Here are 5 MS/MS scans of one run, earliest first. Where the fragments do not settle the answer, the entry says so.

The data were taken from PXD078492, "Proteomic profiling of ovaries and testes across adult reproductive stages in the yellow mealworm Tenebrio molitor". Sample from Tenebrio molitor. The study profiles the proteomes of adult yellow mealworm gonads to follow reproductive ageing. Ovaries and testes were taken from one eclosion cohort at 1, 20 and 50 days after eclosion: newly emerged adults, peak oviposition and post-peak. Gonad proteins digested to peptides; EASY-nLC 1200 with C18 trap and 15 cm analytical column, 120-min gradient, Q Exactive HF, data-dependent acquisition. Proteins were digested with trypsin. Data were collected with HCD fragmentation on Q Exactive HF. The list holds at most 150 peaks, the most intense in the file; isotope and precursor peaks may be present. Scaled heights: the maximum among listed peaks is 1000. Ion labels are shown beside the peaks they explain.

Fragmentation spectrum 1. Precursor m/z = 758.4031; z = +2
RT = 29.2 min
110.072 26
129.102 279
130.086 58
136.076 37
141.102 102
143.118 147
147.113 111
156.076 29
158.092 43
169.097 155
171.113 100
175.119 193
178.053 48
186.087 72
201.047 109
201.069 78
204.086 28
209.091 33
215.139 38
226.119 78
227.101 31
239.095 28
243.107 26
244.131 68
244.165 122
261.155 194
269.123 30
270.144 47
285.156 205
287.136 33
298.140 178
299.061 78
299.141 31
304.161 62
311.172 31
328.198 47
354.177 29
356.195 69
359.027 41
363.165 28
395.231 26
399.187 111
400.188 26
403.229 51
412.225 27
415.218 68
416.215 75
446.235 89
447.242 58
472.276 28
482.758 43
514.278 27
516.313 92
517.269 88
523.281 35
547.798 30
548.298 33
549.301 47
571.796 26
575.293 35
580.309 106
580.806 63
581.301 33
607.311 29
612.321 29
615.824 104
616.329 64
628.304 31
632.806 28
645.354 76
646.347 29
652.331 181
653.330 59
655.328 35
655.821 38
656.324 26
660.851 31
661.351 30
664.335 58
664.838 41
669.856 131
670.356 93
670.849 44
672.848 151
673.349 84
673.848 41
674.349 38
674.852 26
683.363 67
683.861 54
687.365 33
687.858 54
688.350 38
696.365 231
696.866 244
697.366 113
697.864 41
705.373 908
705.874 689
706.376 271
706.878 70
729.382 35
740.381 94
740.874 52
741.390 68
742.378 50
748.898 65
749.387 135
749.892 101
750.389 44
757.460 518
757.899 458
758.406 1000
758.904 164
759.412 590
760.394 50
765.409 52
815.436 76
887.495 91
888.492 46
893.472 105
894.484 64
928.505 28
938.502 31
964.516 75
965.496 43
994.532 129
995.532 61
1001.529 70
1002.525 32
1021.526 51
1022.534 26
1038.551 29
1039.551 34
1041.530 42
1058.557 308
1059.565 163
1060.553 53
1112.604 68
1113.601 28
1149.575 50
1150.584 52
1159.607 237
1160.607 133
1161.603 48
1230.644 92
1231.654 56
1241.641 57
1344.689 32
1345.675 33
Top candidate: none found

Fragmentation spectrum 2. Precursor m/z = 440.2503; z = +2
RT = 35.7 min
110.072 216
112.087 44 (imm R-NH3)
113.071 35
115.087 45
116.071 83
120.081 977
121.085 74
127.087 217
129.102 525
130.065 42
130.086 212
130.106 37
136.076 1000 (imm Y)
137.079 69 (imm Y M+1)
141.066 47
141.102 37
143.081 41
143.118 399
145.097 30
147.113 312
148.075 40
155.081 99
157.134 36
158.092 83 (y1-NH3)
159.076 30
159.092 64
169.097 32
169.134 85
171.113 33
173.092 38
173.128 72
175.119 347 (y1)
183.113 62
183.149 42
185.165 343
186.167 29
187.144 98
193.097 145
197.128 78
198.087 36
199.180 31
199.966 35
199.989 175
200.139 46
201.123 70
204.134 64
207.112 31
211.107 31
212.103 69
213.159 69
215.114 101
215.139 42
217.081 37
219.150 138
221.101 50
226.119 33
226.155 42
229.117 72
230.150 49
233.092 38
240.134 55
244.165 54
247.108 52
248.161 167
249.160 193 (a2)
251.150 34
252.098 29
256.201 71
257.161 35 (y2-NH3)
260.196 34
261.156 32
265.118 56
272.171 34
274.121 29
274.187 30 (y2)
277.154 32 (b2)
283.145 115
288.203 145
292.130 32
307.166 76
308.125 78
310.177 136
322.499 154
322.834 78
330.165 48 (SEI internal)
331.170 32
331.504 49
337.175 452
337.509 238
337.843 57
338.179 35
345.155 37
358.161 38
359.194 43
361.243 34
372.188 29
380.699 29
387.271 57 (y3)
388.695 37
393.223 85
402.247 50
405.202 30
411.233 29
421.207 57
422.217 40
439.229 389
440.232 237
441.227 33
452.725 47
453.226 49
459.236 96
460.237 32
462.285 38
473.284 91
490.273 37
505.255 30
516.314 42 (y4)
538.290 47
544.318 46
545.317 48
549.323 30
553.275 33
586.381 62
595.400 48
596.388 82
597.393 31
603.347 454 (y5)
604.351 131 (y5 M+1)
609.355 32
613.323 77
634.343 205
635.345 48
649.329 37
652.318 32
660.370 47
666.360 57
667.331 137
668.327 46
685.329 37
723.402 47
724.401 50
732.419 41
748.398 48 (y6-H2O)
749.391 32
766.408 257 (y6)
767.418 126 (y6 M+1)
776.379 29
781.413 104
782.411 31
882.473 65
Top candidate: IYSEIVR (85%)
PTMs: none
Molecular formula: C40H66N10O12
Protein match: Cadherin domain-containing protein (GEV33_007930, A0A8J6HHH4)

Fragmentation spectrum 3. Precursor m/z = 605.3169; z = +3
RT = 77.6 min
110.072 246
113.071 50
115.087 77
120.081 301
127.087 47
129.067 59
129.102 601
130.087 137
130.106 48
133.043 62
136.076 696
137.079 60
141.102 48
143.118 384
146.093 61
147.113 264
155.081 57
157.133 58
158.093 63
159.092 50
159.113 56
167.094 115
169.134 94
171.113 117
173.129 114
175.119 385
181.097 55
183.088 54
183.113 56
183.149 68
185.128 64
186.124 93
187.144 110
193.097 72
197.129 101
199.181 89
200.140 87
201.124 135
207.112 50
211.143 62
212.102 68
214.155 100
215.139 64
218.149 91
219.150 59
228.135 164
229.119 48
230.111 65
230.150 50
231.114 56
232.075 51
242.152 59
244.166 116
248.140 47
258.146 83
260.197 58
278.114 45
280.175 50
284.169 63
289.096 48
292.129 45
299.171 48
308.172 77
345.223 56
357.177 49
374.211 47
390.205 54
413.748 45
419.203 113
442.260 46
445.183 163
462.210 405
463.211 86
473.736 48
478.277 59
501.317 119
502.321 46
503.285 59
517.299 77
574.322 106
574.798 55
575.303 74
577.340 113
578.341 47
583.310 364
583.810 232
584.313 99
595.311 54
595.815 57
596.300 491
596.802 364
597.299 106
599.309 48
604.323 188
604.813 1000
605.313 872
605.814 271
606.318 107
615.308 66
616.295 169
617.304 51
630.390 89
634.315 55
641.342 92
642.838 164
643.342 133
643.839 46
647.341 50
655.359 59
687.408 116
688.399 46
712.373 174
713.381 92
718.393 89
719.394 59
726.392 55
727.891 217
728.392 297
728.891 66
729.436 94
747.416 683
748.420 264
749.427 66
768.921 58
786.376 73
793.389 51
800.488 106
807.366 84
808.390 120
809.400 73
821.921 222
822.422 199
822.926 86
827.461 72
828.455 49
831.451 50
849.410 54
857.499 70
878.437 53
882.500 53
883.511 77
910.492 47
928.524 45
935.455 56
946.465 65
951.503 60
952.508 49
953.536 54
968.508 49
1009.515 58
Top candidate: unknown

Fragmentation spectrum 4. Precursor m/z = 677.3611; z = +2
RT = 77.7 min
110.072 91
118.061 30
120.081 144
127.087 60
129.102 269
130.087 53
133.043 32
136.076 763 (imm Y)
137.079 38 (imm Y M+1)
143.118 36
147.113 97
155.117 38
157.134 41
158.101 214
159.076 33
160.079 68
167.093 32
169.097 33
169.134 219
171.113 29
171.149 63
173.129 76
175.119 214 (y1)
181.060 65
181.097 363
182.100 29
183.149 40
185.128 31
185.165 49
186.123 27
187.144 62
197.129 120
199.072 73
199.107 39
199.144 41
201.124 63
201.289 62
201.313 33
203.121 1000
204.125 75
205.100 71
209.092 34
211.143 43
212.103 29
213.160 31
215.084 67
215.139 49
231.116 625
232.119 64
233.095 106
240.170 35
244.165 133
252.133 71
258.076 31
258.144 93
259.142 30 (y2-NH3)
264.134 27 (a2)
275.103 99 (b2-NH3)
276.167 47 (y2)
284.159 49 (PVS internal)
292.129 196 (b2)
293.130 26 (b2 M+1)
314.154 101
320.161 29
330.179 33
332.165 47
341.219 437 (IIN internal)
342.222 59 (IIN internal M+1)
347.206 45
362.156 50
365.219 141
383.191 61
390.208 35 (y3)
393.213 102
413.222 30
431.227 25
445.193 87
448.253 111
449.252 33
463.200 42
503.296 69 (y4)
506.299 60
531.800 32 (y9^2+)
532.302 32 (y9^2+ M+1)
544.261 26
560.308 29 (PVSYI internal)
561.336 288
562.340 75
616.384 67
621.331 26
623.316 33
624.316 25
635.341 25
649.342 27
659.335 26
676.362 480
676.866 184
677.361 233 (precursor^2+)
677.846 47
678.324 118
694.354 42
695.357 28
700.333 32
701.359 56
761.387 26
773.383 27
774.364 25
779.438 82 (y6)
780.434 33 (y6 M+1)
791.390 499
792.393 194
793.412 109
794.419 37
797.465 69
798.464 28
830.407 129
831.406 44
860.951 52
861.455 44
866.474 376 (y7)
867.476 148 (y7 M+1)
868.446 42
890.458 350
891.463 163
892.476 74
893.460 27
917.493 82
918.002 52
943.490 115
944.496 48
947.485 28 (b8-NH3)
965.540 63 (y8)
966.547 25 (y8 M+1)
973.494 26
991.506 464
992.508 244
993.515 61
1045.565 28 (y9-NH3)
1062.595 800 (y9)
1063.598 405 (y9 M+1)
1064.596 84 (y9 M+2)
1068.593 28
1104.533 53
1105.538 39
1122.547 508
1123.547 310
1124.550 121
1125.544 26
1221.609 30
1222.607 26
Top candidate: YQPVSYIINTR (99%)
PTMs: none
Molecular formula: C62H96N16O18
Likely also present: MVMTVDDITATR, charge 2, m/z 676.83; its peaks: 231.116 -> b2; 347.206 -> y3; 362.156 -> b3; 448.253 -> y4; 561.336 -> y5; 676.362 -> y6; 791.390 -> y7; 890.458 -> y8; 991.506 -> y9; 1122.547 -> y10; 1221.609 -> y11

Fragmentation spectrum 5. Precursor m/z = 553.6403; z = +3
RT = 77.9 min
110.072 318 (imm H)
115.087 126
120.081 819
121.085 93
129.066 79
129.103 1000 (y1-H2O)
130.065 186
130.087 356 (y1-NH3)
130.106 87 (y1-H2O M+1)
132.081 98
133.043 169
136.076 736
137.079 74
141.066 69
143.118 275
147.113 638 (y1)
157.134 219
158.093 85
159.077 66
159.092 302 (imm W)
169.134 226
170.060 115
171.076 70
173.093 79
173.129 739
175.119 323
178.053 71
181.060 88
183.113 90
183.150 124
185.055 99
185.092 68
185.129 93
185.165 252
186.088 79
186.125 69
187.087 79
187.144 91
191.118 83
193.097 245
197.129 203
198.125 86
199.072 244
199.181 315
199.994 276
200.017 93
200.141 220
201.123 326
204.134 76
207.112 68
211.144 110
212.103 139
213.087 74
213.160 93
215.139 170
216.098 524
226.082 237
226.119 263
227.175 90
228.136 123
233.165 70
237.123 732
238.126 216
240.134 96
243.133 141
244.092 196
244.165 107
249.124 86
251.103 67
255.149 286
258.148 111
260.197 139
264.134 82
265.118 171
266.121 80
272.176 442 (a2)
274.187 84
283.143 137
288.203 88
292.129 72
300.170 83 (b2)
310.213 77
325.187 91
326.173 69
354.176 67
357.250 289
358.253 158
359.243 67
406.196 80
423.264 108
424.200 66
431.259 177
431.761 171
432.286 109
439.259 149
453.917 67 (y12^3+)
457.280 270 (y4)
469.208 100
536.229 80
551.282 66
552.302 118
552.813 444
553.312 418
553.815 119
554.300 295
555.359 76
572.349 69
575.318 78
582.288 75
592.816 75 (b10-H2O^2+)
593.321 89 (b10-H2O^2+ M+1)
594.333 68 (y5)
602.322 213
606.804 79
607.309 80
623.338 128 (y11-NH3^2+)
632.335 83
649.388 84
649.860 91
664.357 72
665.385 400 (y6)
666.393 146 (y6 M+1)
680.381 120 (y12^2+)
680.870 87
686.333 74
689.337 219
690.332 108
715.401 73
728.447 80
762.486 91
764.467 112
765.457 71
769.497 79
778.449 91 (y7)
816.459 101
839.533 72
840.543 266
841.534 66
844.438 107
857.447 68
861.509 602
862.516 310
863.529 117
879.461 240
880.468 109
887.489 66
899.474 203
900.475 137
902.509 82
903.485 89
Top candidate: WLPQQDILAHPNVK (60%)